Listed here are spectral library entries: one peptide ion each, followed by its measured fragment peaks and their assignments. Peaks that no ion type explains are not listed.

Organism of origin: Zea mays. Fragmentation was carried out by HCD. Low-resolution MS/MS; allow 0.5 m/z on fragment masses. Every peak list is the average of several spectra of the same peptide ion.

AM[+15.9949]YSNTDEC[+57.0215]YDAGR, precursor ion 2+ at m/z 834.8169
219.12, 9999 b2; 1287.53, 9118 y11; 303.17, 8438 y3; 1450.62, 7912 y12; 870.38, 6779 y7; 1200.56, 6630 y10; 1086.47, 5973 y9; 1451.62, 4552 y12 13C
1201.45, 2945 y10 13C; 1288.61, 2600 y11 13C; 871.42, 2593 y7 13C; 136.02, 2458 immonium Y; 382.14, 2193 b3; 1183.47, 2165 y10-NH3; 418.23, 1807 y4; 1269.61, 1667 y11-H2O
852.43, 1609 y7-H2O; 1087.42, 1547 y9 13C; 1182.48, 1309 y10-H2O; 1270.62, 1210 y11-H2O 13C; 1432.62, 1006 y12-H2O; 1433.65, 942 y12-H2O 13C; 583.41, 822 b5
Assignment confidence: confident, 99%

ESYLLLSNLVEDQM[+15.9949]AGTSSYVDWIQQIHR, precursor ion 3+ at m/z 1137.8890
136.03, 9999 immonium Y; 980.71, 6791 y7; 362.24, 6044 b3-H2O; 312.20, 5595 y2; 681.51, 5375 y5; 1132.82, 5258 b10; 1095.74, 5170 y8; 1689.98, 4560 y14
794.59, 4362 y6; 199.15, 4162 b2-H2O; 981.69, 3877 y7 13C; 475.33, 3835 b4-H2O; 1096.71, 3659 y8 13C; 175.16, 3423 y1; 1690.93, 3418 y14 13C; 425.33, 3398 y3
380.20, 3156 b3; 588.45, 3132 b5-H2O; 1194.75, 2942 y9; 493.36, 2719 b4; 1531.95, 2646 y12; 553.35, 2619 y4; 1532.91, 2514 y12 13C; 664.42, 2499 y5-NH3
1357.90, 2488 y10; 1195.69, 2470 y9 13C; 1761.04, 2330 y15; 606.43, 2159 b5; 213.24, 2151 y3++; 1444.86, 2057 y11; 1445.92, 1942 y11 13C; 682.45, 1931 y5 13C
1761.96, 1870 y15 13C; 1243.64, 1792 b11-H2O; 1358.92, 1755 y10 13C; 578.40, 1737 a5; 363.25, 1706 b3-H2O 13C
Assignment confidence: confident, 99%